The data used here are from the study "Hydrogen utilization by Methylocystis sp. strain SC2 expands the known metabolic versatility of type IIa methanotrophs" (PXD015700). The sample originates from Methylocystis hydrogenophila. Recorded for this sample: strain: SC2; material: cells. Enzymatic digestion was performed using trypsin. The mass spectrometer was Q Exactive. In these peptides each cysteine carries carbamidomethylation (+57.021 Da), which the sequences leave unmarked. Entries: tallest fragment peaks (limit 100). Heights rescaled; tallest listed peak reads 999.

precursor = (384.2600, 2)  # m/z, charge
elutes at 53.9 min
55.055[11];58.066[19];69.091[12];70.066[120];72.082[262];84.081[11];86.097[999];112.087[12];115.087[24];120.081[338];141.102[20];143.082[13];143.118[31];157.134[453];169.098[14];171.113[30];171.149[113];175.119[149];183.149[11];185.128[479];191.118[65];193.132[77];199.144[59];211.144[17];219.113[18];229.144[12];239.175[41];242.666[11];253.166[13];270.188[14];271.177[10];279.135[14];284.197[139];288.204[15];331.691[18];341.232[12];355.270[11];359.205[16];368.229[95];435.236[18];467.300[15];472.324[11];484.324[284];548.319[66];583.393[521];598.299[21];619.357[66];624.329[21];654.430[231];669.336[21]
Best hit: LAVVPIR
Posterior probability: 95%
Modifications: none
Formula: C36H66N10O8
Calculated mass: 766.5065 Da
Precursor mass error: -1.4 ppm
Share of listed intensity explained: 80%
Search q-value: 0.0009
Assigned peaks: 86.097: immonium L/I; 583.393: y5; 185.128: b2; 157.134: a2; 484.324: y4; 72.082: immonium V; 654.430: y6; 175.119: y1; 284.197: b3; 70.066: immonium P; 171.149: internal VV-CO; 368.229: y3-NH3; 199.144: internal VV; 143.118: internal AV-CO; 171.113: internal AV; 211.144: internal PI; 288.204: y2; 467.300: y4-NH3; 112.087: immonium R-NH3; 183.149: internal PI-CO; 242.666: y4^2; 271.177: y2-NH3